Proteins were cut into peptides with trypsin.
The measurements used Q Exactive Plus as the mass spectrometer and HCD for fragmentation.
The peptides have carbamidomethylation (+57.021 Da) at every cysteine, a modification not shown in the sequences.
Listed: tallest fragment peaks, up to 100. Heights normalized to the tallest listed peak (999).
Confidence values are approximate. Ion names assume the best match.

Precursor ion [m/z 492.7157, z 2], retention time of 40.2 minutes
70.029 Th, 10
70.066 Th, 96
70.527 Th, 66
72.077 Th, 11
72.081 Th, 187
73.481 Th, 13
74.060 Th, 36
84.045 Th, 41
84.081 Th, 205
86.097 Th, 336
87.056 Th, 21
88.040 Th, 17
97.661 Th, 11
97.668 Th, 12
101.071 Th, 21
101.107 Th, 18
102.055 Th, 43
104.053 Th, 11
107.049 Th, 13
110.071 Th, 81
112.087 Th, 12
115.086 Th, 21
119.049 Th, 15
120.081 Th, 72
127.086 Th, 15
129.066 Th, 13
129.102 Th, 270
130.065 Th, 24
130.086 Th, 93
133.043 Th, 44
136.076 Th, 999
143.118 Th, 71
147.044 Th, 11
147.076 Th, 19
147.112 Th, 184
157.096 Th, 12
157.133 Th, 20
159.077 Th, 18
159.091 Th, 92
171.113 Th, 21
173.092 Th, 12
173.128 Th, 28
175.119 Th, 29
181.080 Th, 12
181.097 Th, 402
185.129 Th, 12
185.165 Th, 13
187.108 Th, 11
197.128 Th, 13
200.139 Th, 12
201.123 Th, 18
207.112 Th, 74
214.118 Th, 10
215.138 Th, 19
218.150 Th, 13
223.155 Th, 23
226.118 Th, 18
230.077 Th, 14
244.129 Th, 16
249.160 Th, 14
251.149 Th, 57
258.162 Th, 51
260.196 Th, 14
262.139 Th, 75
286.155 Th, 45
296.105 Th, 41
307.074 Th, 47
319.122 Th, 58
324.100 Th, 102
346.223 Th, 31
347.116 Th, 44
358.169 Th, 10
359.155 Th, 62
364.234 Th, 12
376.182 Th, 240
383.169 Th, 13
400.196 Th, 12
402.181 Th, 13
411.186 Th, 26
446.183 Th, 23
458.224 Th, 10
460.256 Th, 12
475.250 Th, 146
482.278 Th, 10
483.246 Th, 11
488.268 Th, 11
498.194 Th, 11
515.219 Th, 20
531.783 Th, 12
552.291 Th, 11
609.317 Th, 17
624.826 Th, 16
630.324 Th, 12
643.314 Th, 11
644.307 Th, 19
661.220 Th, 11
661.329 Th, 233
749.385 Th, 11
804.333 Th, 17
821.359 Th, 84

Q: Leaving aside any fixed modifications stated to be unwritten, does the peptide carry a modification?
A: No.

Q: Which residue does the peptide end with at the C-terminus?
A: K = lysine.

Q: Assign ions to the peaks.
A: 147.11 is y1 +K; 262.14 is y2 +D; 376.18 is y3 +N; 475.25 is y4 +V; 661.33 is y5 +W; 821.36 is y6 +C; 411.19 is y6++; 324.10 is b2 +YC; 129.10 is y1-H2O; 130.09 is y1-NH3; 244.13 is y2-H2O; 358.17 is y3-H2O; 359.16 is y3-NH3; 458.22 is y4-NH3; 643.31 is y5-H2O; 644.31 is y5-NH3; 804.33 is y6-NH3; 402.18 is y6-H2O++; 296.11 is a2; 214.12 is VN internal; 230.08 is ND internal; 258.16 is WV-CO internal; 286.16 is WV internal; 319.12 is CW-CO internal; 347.12 is CW internal; 400.20 is WVN internal; 446.18 is CWV internal; 72.08 is imm(V); 84.08 is imm(K-NH3); 87.06 is imm(N); 88.04 is imm(D); 101.11 is imm(K); 133.04 is imm(C(cam)); 136.08 is imm(Y); 159.09 is imm(W)

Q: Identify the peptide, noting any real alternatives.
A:
  YCWVNDK, confident, 99%

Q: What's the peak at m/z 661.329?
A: m/z 661.329 is y5: the last 5 residues (WVNDK), charge 1+.

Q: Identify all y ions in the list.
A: y1, y2, y3, y4, y5 and y6.